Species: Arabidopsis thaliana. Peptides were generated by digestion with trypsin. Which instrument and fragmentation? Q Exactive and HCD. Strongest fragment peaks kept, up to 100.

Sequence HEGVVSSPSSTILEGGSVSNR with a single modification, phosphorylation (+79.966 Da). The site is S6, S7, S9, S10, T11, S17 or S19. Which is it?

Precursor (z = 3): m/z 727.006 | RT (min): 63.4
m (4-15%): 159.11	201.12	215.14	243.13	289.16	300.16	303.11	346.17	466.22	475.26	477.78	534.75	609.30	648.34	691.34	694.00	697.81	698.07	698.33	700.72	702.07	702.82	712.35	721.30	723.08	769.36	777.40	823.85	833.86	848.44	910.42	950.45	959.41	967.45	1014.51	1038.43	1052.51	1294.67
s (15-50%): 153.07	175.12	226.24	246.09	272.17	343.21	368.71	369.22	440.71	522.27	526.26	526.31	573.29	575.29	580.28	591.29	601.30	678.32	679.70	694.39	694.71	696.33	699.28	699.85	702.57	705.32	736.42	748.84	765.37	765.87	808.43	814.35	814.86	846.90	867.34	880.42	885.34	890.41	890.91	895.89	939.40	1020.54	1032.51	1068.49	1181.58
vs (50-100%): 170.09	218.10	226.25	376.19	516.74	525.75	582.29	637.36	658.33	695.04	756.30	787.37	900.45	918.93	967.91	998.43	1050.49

With the modification at S17, the peptide reads HEGVVSSPSSTILEGGS[+79.9663]VSNR. Fits S17, not S19: y3 at 376.19 and y4 at 475.26. A modification at S17 accounts for y7 at 756.30, y9 at 998.43 and b12 at 1181.58, whereas one at T11 does not. y7 at 756.30, y9 at 998.43 and b12 at 1181.58: consistent with S17, not with S10.

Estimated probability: 0.99
Matched peaks:
y1: 175.12
y2: 289.16
int(LEG): 300.16
y3: 376.19
b9 2+: 440.71
y4: 475.26
b5: 522.27
b11-H2O 2+: 525.75
b11 2+: 534.75
b12-H2O 2+: 582.29
b12 2+: 591.29
y6-H3PO4: 601.30
b6: 609.30
y7-H3PO4: 658.33
b7-H2O: 678.32
b7: 696.33
y6: 699.28
b14 2+: 712.35
y7: 756.30
y8-H3PO4: 787.37
y8-H2O: 867.34
b9: 880.42
y8: 885.34
y9-H3PO4: 900.45
b10: 967.45
y9: 998.43
b11-H2O: 1050.49
b11: 1068.49
b12: 1181.58
b13: 1294.67